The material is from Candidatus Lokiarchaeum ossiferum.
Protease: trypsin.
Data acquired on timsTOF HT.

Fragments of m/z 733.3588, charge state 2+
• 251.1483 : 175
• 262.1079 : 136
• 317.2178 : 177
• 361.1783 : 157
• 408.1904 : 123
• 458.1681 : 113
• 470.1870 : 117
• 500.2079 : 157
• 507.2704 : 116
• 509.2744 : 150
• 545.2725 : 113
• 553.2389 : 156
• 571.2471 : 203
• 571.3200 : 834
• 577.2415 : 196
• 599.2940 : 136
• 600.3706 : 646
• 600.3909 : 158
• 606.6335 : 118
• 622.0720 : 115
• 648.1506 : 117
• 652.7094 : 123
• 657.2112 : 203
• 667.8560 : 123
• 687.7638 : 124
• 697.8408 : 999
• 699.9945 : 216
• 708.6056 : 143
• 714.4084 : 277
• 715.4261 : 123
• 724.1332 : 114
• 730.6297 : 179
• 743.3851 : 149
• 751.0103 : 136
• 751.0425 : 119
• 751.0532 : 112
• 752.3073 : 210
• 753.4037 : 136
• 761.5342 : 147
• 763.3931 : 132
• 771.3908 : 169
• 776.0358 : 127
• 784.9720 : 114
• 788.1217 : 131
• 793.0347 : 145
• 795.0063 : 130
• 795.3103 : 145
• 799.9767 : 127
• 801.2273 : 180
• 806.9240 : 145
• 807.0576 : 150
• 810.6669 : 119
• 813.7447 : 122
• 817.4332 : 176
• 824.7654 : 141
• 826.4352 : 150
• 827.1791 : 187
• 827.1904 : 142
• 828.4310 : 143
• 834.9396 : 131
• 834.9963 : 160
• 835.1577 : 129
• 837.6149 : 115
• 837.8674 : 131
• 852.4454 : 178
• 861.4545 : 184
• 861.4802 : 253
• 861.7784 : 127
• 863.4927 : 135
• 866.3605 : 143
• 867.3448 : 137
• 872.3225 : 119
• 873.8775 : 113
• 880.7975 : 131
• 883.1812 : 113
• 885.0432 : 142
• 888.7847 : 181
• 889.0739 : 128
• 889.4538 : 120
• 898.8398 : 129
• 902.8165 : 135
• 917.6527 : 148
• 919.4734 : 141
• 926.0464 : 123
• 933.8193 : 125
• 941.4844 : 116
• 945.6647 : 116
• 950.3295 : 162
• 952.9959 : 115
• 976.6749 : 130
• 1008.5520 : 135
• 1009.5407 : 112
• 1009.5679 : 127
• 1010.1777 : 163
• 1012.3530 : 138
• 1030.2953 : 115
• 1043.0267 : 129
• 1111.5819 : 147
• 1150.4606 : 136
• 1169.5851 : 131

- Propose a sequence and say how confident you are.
  APEC(cam)FFNPSVIGK (prob. 0.99)

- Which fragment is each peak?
  317.2178 [y3], 458.1681 [b4], 600.3706 [y6], 697.8408 [y12^2], 714.4084 [y7], 752.3073 [b6], 861.4802 [y8], 1008.5520 [y9]